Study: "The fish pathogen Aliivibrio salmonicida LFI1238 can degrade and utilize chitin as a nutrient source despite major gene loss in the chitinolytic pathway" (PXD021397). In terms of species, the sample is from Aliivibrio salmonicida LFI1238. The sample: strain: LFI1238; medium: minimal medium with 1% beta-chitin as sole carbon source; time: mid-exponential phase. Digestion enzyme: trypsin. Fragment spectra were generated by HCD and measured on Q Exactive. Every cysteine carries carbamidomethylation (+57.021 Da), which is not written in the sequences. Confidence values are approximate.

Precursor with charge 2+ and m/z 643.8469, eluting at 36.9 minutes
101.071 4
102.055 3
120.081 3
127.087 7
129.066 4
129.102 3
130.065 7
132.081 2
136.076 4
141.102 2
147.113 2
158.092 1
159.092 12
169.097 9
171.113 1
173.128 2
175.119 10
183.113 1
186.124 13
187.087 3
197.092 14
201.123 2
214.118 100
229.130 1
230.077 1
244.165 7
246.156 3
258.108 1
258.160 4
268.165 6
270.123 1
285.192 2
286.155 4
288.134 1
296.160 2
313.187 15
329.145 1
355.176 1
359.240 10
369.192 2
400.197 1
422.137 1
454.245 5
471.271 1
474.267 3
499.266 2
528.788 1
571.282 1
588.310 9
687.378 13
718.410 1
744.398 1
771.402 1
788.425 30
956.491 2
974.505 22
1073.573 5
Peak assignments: y1+ 175.119, y2+ 246.156, y3+ 359.240, y4+ 474.267, y5+ 588.310, y6+ 687.378, y7+ 788.425, y8+ 974.505, y9+ 1073.573, b2+ 214.118, b3+ 313.187, b4+ 499.266, y1-NH3+ 158.092, y2-NH3+ 229.130, y5-NH3+ 571.282, y7-NH3+ 771.402, y8-H2O+ 956.491, b2-NH3+ 197.092, b3-NH3+ 296.160, a2+ 186.124, a3+ 285.192, a4+ 471.271, TV-CO internal 173.128, TV-H2O internal 183.113, TV internal 201.123, ND internal 230.077, VW-CO internal 258.160, WT-H2O internal 270.123, VW internal 286.155, WT internal 288.134, VND internal 329.145, NVW internal 400.197, immonium W 159.092
Candidates, best first:
1. VNVWTVNDLAR, 99%
Modified residues: none
Theoretical neutral mass: 1285.6779 Da
Mass error: +1.1 ppm
Explained intensity: 78%
Bonds covered: 9 of 10
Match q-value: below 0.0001
Protein match: Glycerophosphoryl diester phosphodiesterase (VSAL_II0337, B6EQW1)
Position in protein: 209-219
Organism: Aliivibrio salmonicida
Measured neutral mass: 1285.679 Da
Order taken from the database: V1-N2